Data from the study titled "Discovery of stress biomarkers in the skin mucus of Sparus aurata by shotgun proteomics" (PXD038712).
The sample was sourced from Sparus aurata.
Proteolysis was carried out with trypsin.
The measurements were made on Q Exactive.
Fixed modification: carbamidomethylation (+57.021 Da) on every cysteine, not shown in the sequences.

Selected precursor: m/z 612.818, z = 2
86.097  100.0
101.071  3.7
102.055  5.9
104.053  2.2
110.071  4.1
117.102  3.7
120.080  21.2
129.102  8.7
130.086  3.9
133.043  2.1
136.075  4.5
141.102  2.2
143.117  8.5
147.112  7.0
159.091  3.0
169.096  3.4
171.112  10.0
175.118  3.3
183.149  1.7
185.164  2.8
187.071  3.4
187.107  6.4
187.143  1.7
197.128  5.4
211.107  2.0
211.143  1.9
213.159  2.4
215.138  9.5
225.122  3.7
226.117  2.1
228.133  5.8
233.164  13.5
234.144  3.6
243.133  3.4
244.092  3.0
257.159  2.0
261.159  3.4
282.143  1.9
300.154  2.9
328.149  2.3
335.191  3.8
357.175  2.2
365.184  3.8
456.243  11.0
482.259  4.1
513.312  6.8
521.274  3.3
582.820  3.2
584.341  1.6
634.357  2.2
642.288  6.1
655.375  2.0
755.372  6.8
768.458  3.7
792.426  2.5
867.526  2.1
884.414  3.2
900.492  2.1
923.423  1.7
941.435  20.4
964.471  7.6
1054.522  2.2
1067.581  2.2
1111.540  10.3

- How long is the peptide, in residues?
  It has 11 residues.

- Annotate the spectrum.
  {"147.112": "y1 +K", "234.144": "y2 +S", "335.191": "y3 +T", "482.259": "y4 +F", "642.288": "y5 +C", "755.372": "y6 +L", "884.414": "y7 +E", "941.435": "y8 +G", "1054.522": "y9 +I", "1111.540": "y10 +G", "171.112": "b2 +IG", "129.102": "y1-H2O", "130.086": "y1-NH3", "923.423": "y8-H2O", "143.117": "a2", "187.071": "int. GE", "215.138": "int. EL-CO", "225.122": "int. EL-H2O", "228.133": "int. GIG", "243.133": "int. EL", "282.143": "int. IGE-H2O", "300.154": "int. IGE", "357.175": "int. GIGE", "86.097": "immonium L/I", "102.055": "immonium E", "120.080": "immonium F", "133.043": "immonium C(cam)"}

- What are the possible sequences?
  IGIGELCFTSK
Confidence: firm, 99%

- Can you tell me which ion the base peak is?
  That peak, m/z 86.097, is immonium L/I: the immonium ion of leucine or isoleucine.

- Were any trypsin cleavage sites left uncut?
  None.

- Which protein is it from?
  Lymphocyte antigen-6, epidermis (spaca4l, A0A671X4Y4), residues 28 to 38.

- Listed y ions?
  y1, y2, y3, y4, y5, y6, y7, y8, y9 and y10.